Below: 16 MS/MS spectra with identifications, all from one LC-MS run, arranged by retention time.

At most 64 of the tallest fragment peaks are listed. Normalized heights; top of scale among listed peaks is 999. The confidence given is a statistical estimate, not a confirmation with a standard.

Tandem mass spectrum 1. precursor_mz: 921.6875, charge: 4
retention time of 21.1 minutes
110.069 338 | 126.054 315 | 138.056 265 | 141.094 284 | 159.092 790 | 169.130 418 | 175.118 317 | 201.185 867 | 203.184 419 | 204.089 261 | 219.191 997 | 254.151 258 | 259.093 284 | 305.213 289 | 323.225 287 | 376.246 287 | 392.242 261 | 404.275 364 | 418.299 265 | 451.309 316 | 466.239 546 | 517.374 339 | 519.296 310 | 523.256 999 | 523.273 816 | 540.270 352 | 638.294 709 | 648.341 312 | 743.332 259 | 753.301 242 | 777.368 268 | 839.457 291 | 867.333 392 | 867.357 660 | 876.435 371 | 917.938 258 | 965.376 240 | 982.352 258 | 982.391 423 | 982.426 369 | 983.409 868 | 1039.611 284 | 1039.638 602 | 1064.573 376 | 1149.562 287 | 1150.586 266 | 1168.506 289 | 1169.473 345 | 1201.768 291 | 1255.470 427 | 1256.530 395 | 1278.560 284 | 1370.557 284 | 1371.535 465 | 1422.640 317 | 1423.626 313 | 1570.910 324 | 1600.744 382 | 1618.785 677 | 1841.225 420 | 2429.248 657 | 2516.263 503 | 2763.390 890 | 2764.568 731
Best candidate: [iTRAQ8plex]-SSAGK[iTRAQ8plex]PPLSHTGGGGGGGGWDSWDNDDGFGSR (0.90)
Calculated mass: 3682.7246 Da | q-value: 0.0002 | Order not shown by the fragments: S2-K5, P6-L8, S9-H10, T11-G19, W20-D21, F29-S31
Assigned peaks:
m/z 110.069: imm(H)
m/z 159.092: imm(W)
m/z 175.118: y1
m/z 305.213: cleaved tag
m/z 392.242: b1
m/z 466.239: y4
m/z 523.256: y5
m/z 638.294: y6
m/z 753.301: y7
m/z 867.357: y8
m/z 965.376: y9-NH3
m/z 982.391: y9
m/z 1039.638: b5
m/z 1064.573: b19++
m/z 1169.473: y24++
m/z 1570.910: b10
m/z 1600.744: b28-H2O++
m/z 2429.248: b21
m/z 2516.263: b22

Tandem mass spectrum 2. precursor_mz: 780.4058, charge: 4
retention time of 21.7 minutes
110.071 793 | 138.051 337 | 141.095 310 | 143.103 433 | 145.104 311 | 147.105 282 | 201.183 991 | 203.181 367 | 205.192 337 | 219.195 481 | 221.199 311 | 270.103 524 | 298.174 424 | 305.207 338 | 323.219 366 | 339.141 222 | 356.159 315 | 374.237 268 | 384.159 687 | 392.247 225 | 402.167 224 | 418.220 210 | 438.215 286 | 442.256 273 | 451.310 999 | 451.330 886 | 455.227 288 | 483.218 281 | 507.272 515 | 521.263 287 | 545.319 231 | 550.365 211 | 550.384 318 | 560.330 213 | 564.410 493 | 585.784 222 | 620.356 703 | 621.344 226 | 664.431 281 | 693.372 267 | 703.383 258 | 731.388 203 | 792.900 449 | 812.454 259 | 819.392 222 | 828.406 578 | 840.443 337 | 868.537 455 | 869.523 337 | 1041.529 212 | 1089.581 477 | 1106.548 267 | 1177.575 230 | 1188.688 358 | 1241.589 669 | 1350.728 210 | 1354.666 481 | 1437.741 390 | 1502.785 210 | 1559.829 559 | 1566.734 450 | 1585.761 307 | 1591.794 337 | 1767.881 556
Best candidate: [iTRAQ8plex]-SVEM[Oxidation]HHEALTEALPGDNVGFNVK[iTRAQ8plex] (0.98)
Calculated mass: 3117.6015 Da | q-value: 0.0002 | Order not shown by the fragments: V2-E3, M4-H6, T10-E11, P14-V18, G19-F20
Assigned peaks:
m/z 110.071: imm(H)
m/z 392.247: b1
m/z 451.310: y1
m/z 483.218: internal-PGDNV
m/z 521.263: b6++
m/z 550.384: y2
m/z 585.784: b7++
m/z 620.356: b3
m/z 664.431: y3
m/z 792.900: b11++
m/z 819.392: b12-H2O++
m/z 828.406: b12++
m/z 868.537: y5
m/z 1041.529: b6
m/z 1241.589: b8
m/z 1350.728: y10
m/z 1354.666: b9
m/z 1566.734: b11-H2O

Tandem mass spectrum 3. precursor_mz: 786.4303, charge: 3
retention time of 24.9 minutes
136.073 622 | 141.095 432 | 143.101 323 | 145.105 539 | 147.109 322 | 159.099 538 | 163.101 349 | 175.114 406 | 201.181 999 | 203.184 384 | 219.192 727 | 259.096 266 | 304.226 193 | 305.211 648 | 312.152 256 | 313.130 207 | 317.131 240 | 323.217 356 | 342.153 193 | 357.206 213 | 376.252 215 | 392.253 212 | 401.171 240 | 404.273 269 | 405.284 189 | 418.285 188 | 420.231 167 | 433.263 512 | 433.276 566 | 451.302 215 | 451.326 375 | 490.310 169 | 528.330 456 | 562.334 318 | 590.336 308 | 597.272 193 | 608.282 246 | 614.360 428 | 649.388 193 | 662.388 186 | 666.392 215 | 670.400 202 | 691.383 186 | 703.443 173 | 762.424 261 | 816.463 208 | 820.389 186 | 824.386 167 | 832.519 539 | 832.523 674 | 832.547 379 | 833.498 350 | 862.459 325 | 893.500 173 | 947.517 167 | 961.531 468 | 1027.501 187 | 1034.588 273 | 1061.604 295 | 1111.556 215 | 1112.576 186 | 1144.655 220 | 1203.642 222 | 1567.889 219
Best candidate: [iTRAQ8plex]-QISEAYDVLSDPQK[iTRAQ8plex]R (0.90)
Calculated mass: 2356.2848 Da | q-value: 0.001 | Order not shown by the fragments: I2-E4, A5-D7, V8-L9, S10-D11, P12-R15
Assigned peaks:
m/z 136.073: imm(Y)
m/z 305.211: cleaved tag
m/z 405.284: a1
m/z 433.276: b1
m/z 762.424: b4
m/z 832.523: y4
m/z 1034.588: y6
m/z 1111.556: b7

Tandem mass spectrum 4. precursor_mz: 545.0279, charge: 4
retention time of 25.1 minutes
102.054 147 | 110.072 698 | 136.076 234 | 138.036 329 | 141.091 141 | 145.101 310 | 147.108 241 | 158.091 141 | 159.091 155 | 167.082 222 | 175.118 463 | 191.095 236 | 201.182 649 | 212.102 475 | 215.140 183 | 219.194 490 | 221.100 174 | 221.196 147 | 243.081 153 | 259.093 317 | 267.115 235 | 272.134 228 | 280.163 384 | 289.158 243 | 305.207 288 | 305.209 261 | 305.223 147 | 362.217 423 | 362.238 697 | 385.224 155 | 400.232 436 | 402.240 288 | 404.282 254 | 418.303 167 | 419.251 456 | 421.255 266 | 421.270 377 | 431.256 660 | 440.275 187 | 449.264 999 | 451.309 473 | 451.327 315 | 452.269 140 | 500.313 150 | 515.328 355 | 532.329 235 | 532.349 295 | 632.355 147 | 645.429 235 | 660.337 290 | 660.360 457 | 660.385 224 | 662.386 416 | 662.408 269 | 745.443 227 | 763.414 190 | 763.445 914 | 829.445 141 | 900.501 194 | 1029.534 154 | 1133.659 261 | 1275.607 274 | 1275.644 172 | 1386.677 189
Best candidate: [iTRAQ8plex]-GSPNIEMDEHTFLINR (0.99)
Calculated mass: 2176.0890 Da | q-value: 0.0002 | Order not shown by the fragments: P3-N4, I5-E6, M7-D8, T11-F12
Assigned peaks:
m/z 102.054: imm(E)
m/z 110.072: imm(H)
m/z 158.091: y1-NH3
m/z 175.118: y1
m/z 272.134: y2-NH3
m/z 289.158: y2
m/z 305.209: cleaved tag
m/z 362.238: b1
m/z 385.224: y3-NH3
m/z 402.240: y3
m/z 421.270: a2
m/z 431.256: b2-H2O
m/z 449.264: b2
m/z 515.328: y4
m/z 660.360: b4
m/z 745.443: y6-H2O
m/z 763.445: y6
m/z 900.501: y7
m/z 1029.534: y8
m/z 1275.607: y10

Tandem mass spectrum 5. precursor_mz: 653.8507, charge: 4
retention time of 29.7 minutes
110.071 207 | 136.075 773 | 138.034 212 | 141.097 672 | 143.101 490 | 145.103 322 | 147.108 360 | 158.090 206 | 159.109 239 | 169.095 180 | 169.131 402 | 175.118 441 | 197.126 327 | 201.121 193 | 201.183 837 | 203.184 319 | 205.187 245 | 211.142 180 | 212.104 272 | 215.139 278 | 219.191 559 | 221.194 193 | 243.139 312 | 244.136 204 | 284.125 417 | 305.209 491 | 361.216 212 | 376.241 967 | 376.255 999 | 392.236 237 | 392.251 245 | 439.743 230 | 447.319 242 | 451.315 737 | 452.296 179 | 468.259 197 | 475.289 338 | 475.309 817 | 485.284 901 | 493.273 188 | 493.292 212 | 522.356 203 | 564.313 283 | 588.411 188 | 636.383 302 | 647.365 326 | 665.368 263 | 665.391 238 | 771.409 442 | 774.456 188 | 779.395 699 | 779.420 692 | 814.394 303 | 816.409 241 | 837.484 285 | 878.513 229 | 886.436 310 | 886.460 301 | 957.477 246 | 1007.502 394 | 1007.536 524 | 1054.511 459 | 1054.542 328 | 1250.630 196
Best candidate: [iTRAQ8plex]-STATNVEIELPVPADATNPNVR (0.99)
Calculated mass: 2611.3760 Da | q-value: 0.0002 | Order not shown by the fragments: A3-T4, V6-E7, I8-L10, P11-V12, A16-N18, P19-V21
Assigned peaks:
m/z 158.090: y1-NH3
m/z 175.118: y1
m/z 284.125: internal-PAD
m/z 392.251: b1
m/z 468.259: y4-NH3
m/z 475.289: b2-H2O
m/z 485.284: y4
m/z 493.292: b2
m/z 647.365: b4-H2O
m/z 665.368: b4
m/z 771.409: y7
m/z 779.420: b5
m/z 886.436: y8
m/z 957.477: y9
m/z 1007.536: b7
m/z 1054.542: y10
m/z 1250.630: y12

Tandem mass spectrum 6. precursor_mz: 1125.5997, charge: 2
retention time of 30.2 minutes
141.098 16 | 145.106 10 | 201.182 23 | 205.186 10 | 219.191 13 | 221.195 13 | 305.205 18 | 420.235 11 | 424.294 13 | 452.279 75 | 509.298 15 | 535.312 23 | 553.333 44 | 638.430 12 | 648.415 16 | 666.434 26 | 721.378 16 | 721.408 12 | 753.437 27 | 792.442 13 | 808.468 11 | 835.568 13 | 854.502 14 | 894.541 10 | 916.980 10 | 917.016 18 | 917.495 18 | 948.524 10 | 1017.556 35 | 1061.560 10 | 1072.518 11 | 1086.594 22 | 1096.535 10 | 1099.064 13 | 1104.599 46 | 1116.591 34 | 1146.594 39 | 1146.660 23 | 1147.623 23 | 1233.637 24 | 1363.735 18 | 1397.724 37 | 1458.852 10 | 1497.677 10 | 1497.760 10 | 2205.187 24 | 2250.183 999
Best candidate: [iTRAQ8plex]-FTISTYSPTGVAITSSGTR (0.90)
Calculated mass: 2249.1846 Da | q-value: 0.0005 | Order not shown by the fragments: I3-S4, P8-T9, G10-A12, I13-R19
Assigned peaks:
m/z 424.294: a1
m/z 452.279: b1
m/z 535.312: b2-H2O
m/z 553.333: b2
m/z 638.430: a3
m/z 648.415: b3-H2O
m/z 721.378: y7
m/z 753.437: b4
m/z 854.502: b5
m/z 948.524: y10
m/z 1017.556: b6
m/z 1086.594: b7-H2O
m/z 1104.599: b7
m/z 1116.591: precursor-H2O++
m/z 1146.594: y12
m/z 1233.637: y13
m/z 1497.760: y15
m/z 2250.183: precursor

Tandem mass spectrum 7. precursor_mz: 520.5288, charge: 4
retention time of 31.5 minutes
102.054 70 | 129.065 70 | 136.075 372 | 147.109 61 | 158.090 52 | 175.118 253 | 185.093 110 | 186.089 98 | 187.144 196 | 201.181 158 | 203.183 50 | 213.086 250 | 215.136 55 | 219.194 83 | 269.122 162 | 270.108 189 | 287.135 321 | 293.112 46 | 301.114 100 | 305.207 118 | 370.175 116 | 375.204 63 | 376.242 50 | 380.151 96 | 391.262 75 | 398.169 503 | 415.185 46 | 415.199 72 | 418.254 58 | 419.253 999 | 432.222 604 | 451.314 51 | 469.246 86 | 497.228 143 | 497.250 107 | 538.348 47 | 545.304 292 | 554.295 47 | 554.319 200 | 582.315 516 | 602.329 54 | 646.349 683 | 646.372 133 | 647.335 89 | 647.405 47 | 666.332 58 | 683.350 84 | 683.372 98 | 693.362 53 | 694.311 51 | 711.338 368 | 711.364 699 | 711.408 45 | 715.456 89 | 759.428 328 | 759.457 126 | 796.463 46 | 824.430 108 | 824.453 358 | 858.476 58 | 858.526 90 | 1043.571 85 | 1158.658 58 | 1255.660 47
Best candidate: [iTRAQ8plex]-NYELPDGQVITIGAER (0.99)
Calculated mass: 2078.0951 Da | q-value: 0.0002 | Order not shown by the fragments: P5-D6, G7-V9, A14-E15
Assigned peaks:
m/z 102.054: imm(E)
m/z 129.065: internal-GA
m/z 136.075: imm(Y)
m/z 158.090: y1-NH3
m/z 175.118: y1
m/z 185.093: internal-PD-CO
m/z 213.086: internal-PD
m/z 270.108: internal-PDG
m/z 287.135: y2-NH3
m/z 293.112: internal-YE
m/z 301.114: internal-DGQ
m/z 375.204: y3
m/z 391.262: a1
m/z 398.169: internal-PDGQ
m/z 415.199: y4-NH3
m/z 419.253: b1
m/z 432.222: y4
m/z 545.304: y5
m/z 554.319: a2
m/z 582.315: b2
m/z 646.349: y6
m/z 683.372: a3
m/z 693.362: b3-H2O
m/z 711.364: b3
m/z 759.428: y7
m/z 824.453: b4
m/z 1043.571: y10
m/z 1255.660: y12

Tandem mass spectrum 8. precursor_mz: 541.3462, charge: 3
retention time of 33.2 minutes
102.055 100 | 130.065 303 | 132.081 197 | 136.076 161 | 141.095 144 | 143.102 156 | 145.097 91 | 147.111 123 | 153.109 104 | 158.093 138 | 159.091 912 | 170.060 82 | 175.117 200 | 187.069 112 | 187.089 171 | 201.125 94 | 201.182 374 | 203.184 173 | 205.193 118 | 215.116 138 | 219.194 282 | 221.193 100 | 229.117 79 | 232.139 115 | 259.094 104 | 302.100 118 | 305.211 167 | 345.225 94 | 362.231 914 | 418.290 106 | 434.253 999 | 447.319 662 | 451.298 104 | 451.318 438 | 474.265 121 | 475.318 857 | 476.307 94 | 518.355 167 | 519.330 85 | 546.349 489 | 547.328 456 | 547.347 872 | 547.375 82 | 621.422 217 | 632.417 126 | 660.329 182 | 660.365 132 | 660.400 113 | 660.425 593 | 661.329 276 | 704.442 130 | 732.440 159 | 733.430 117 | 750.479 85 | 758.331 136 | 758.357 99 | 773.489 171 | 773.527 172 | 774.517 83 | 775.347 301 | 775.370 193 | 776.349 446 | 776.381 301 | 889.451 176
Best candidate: [iTRAQ8plex]-EIILVEGLK[iTRAQ8plex] (0.98)
Calculated mass: 1621.0276 Da | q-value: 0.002 | Order not shown by the fragments: L4-V5, G7-L8
Assigned peaks:
m/z 102.055: imm(E)
m/z 305.211: cleaved tag
m/z 434.253: b1
m/z 451.318: y1
m/z 547.347: b2
m/z 547.375: y2-NH3
m/z 621.422: y3
m/z 632.417: a3
m/z 660.425: b3
m/z 733.430: y4-NH3
m/z 750.479: y4

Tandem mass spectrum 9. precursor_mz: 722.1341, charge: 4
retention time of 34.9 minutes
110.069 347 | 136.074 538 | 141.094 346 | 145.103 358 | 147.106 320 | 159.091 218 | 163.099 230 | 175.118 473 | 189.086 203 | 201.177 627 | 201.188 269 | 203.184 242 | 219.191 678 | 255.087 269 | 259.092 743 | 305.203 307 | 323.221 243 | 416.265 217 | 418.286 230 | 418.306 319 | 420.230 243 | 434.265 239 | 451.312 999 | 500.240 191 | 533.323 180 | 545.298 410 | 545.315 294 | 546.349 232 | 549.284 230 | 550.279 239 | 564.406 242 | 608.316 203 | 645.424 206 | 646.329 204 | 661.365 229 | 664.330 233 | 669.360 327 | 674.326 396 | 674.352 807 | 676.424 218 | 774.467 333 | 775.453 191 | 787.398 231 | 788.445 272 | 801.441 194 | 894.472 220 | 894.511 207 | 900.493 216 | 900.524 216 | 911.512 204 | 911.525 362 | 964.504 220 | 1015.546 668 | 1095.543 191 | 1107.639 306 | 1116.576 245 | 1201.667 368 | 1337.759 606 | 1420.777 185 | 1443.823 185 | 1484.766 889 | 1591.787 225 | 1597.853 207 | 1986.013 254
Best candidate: [iTRAQ8plex]-IQVEHPVTEM[Oxidation]ISSVDLIEEQIR (0.99)
Calculated mass: 2884.5159 Da | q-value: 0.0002 | Order not shown by the fragments: I1-Q2, P6-V7, T8-E9, S12-V14, Q20-I21
Assigned peaks:
m/z 110.069: imm(H)
m/z 175.118: y1
m/z 416.265: y3
m/z 545.298: y4
m/z 545.315: b7-H2O++
m/z 546.349: b2
m/z 645.424: b3
m/z 669.360: b9++
m/z 674.352: y5
m/z 774.467: b4
m/z 894.511: b5-NH3
m/z 900.524: y7
m/z 911.525: b5
m/z 1015.546: y8
m/z 1107.639: b7
m/z 1337.759: b9
m/z 1420.777: b10-CH4SO
m/z 1484.766: b10
m/z 1597.853: b11
m/z 1986.013: b15

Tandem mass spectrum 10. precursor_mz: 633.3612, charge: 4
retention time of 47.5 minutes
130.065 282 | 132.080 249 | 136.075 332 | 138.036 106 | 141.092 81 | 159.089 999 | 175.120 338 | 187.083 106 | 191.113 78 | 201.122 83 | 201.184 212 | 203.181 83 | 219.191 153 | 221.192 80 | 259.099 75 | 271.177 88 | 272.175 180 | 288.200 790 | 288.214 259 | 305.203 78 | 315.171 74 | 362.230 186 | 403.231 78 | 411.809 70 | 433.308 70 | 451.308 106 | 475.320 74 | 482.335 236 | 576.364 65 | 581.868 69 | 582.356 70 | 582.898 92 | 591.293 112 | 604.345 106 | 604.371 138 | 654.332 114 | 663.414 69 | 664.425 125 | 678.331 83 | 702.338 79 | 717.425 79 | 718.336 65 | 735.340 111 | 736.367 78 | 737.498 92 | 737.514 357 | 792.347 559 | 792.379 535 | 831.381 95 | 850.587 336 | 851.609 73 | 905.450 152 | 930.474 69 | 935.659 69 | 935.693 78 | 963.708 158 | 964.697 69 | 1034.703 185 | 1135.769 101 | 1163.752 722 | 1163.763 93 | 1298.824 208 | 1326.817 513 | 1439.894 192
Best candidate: [iTRAQ8plex]-K[iTRAQ8plex]IIAEYIWIGGSGMDIR (0.99)
Calculated mass: 2529.4239 Da | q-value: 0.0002 | Order not shown by the fragments: G13-M14
Assigned peaks:
m/z 136.075: imm(Y)
m/z 159.089: imm(W)
m/z 175.120: y1
m/z 271.177: y2-NH3
m/z 288.200: y2
m/z 403.231: y3
m/z 482.335: b3++
m/z 591.293: y5
m/z 678.331: y6
m/z 735.340: y7
m/z 737.514: b1
m/z 792.379: y8
m/z 850.587: b2
m/z 905.450: y9
m/z 935.693: a3
m/z 1034.703: b4
m/z 1135.769: a5
m/z 1163.763: b5
m/z 1298.824: a6
m/z 1326.817: b6
m/z 1439.894: b7

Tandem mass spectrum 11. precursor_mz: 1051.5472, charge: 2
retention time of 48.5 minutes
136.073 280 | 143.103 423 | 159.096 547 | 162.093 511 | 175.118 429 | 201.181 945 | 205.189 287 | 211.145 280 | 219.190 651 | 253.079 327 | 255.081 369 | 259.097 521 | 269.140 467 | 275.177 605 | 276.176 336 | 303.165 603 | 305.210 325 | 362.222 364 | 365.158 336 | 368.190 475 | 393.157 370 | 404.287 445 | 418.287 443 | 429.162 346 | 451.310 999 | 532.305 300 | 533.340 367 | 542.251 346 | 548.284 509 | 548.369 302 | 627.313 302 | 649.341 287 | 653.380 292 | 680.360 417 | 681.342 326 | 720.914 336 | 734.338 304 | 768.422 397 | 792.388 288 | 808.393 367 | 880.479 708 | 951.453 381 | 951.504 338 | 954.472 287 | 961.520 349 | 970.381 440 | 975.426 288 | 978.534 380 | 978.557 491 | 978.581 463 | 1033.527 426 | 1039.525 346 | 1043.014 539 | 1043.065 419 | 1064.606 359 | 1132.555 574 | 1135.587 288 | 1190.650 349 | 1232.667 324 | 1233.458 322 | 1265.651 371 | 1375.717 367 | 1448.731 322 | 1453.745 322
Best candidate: [iTRAQ8plex]-GGETSTNSIASIFAWTR (0.99)
Calculated mass: 2101.0747 Da | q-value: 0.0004 | Order not shown by the fragments: G1-T4, S5-T6, S11-I12, F13-T16
Assigned peaks:
m/z 175.118: y1
m/z 305.210: cleaved tag
m/z 649.341: b4
m/z 680.360: y5
m/z 880.479: y7
m/z 951.453: b7
m/z 951.504: y8
m/z 1043.014: precursor-NH3++
m/z 1064.606: y9
m/z 1265.651: y11
m/z 1453.745: y13

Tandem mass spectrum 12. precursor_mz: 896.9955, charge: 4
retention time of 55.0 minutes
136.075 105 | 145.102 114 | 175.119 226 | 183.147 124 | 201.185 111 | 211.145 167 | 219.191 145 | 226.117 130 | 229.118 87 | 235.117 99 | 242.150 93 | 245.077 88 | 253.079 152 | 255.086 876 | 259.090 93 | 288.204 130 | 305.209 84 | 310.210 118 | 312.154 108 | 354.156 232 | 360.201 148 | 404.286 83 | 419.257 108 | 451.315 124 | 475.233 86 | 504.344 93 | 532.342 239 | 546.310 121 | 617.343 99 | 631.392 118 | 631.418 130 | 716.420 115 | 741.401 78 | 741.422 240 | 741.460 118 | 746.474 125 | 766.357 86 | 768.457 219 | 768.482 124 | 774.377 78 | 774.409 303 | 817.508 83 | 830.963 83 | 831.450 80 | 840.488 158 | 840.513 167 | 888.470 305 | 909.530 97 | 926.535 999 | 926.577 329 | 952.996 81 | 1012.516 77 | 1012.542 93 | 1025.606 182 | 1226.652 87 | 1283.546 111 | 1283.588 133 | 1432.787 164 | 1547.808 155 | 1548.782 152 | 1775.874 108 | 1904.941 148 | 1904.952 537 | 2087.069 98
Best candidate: [iTRAQ8plex]-GGLVHPHTSIEDLDELSTLLQVPLVAGTVNR (0.90)
Calculated mass: 3583.9517 Da | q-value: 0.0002 | Order not shown by the fragments: G1-G2, P6-E11, L16-Q21, P23-V25, G27-N30
Assigned peaks:
m/z 175.119: y1
m/z 211.145: internal-PL
m/z 229.118: internal-DL
m/z 242.150: internal-LQ
m/z 245.077: internal-ED
m/z 419.257: b2
m/z 504.344: a3
m/z 532.342: b3
m/z 546.310: y5
m/z 617.343: y6
m/z 631.418: b4
m/z 768.457: b5
m/z 774.409: b12++
m/z 830.963: b13++
m/z 888.470: b14++
m/z 909.530: y9-NH3
m/z 926.535: y9
m/z 952.996: b15++
m/z 1025.606: y10
m/z 1432.787: b11
m/z 1547.808: b12
m/z 1904.952: b15
m/z 2087.069: b17-H2O

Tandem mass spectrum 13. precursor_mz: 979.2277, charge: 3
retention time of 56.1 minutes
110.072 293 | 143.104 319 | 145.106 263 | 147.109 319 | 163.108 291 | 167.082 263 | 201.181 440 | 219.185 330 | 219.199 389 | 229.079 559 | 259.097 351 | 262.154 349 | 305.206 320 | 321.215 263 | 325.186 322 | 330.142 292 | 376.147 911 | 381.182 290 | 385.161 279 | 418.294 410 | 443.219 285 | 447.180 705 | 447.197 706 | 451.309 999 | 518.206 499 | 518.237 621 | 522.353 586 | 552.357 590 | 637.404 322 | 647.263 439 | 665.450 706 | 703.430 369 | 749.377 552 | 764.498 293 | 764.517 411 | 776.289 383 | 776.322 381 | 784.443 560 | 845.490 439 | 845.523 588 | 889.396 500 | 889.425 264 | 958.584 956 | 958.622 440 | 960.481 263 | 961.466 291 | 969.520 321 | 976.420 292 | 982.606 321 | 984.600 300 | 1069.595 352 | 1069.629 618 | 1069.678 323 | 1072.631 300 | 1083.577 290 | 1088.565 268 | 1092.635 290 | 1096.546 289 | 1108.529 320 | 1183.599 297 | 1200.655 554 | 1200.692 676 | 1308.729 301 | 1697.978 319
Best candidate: [iTRAQ8plex]-LLGDAAINQLSLNPLNTVFDAK[iTRAQ8plex] (0.90)
Calculated mass: 2934.6640 Da | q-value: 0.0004 | Order not shown by the fragments: L2-D4, L10-N13, P14-V18, F19-D20
Assigned peaks:
m/z 325.186: internal-LNP
m/z 418.294: b1
m/z 443.219: internal-NQLS
m/z 451.309: y1
m/z 522.353: y2
m/z 703.430: b4
m/z 784.443: y4
m/z 845.490: b6
m/z 958.584: b7
m/z 1072.631: b8
m/z 1200.692: b9
m/z 1308.729: y9

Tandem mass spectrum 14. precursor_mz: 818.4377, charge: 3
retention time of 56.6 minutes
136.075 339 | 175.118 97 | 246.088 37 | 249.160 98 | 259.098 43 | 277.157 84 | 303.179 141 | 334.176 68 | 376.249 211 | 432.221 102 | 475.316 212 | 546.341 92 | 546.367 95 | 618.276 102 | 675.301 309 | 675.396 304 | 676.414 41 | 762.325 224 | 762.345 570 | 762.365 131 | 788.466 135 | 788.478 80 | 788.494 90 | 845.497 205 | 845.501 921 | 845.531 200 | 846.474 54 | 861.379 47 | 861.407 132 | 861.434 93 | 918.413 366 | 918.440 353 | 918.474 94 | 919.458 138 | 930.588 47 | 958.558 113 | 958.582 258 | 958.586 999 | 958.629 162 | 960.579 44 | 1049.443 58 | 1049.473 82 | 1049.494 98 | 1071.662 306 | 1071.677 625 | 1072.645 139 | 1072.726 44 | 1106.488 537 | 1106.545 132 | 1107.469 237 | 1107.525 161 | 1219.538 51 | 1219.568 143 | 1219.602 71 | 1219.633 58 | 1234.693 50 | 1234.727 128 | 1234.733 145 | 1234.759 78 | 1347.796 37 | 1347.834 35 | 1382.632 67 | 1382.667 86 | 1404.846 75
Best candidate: [iTRAQ8plex]-AVAELGLLYLGMGVSGGEEGAR (0.99)
Calculated mass: 2452.2939 Da | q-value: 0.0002 | Order not shown by the fragments: A3-E4, G17-E18, G20-A21
Assigned peaks:
m/z 136.075: imm(Y)
m/z 175.118: y1
m/z 303.179: y3
m/z 334.176: internal-YLG
m/z 376.249: b1
m/z 432.221: y4
m/z 475.316: b2
m/z 618.276: y6
m/z 675.301: y7
m/z 675.396: b4
m/z 762.345: y8
m/z 788.478: b5
m/z 845.501: b6
m/z 861.407: y9
m/z 918.440: y10
m/z 930.588: a7
m/z 958.586: b7
m/z 1049.473: y11
m/z 1071.677: b8
m/z 1106.488: y12
m/z 1219.568: y13
m/z 1234.733: b9
m/z 1347.834: b10
m/z 1382.632: y14
m/z 1404.846: b11

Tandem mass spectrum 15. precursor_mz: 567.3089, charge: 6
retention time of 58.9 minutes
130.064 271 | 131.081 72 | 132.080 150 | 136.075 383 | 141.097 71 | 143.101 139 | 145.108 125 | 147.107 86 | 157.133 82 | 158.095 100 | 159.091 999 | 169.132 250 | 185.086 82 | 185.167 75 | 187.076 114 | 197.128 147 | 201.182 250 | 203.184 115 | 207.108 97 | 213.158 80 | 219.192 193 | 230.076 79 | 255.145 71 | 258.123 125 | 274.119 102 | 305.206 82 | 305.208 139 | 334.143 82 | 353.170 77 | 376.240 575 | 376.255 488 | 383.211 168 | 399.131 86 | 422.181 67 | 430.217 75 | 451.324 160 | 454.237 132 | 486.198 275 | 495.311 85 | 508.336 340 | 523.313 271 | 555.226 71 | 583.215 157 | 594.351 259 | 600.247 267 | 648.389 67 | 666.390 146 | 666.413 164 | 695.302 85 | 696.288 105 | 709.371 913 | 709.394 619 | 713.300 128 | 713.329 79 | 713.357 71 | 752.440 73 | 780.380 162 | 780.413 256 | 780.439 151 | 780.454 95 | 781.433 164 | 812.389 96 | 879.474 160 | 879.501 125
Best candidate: [iTRAQ8plex]-AFADAVPSWDNIVIAYEPVWAIGTGK[iTRAQ8plex] (0.90)
Calculated mass: 3397.8172 Da | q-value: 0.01 | Order not shown by the fragments: P7-I22, G23-T24
Assigned peaks:
m/z 136.075: imm(Y)
m/z 159.091: imm(W)
m/z 305.208: cleaved tag
m/z 376.255: b1
m/z 451.324: y1
m/z 486.198: internal-PSWD
m/z 495.311: a2
m/z 508.336: y2
m/z 523.313: b2
m/z 594.351: b3
m/z 648.389: y4-H2O
m/z 666.413: y4
m/z 709.371: b4
m/z 780.413: b5
m/z 879.501: b6

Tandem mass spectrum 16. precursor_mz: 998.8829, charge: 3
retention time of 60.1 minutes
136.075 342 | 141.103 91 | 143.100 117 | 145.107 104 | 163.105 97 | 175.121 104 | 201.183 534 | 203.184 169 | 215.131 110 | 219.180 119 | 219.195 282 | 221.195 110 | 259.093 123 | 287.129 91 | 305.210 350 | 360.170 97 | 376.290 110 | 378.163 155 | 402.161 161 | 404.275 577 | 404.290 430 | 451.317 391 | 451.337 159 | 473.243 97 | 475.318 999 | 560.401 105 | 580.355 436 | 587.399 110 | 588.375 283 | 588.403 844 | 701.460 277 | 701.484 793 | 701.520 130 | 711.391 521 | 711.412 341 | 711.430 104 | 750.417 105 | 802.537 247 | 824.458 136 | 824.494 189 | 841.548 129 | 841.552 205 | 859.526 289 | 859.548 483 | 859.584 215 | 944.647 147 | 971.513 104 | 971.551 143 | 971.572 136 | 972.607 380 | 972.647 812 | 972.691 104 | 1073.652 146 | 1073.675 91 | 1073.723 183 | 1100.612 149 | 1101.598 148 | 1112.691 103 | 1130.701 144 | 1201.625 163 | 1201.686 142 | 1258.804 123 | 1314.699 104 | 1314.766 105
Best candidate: [iTRAQ8plex]-VALITGITGQDGSYLTEFLMEK[iTRAQ8plex] (0.99)
Calculated mass: 2993.6245 Da | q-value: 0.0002 | Order not shown by the fragments: Q10-L15
Assigned peaks:
m/z 136.075: imm(Y)
m/z 305.210: cleaved tag
m/z 376.290: a1
m/z 378.163: internal-TEF
m/z 402.161: internal-TGQD
m/z 404.275: b1
m/z 451.317: y1
m/z 475.318: b2
m/z 560.401: a3
m/z 580.355: y2
m/z 588.403: b3
m/z 701.484: b4
m/z 711.391: y3
m/z 802.537: b5
m/z 824.494: y4
m/z 841.548: b6-H2O
m/z 859.548: b6
m/z 944.647: a7
m/z 971.551: y5
m/z 972.647: b7
m/z 1073.675: b8
m/z 1100.612: y6
m/z 1112.691: b9-H2O
m/z 1130.701: b9
m/z 1201.625: y7

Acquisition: The sample was sourced from Arachis hypogaea. The sample: run type: fraction series; material: shell; extract: high-pH reversed-phase peptide fraction; itraq channels: mixed treatment conditions. The digesting enzyme was trypsin. The peptides were measured on TripleTOF 5600.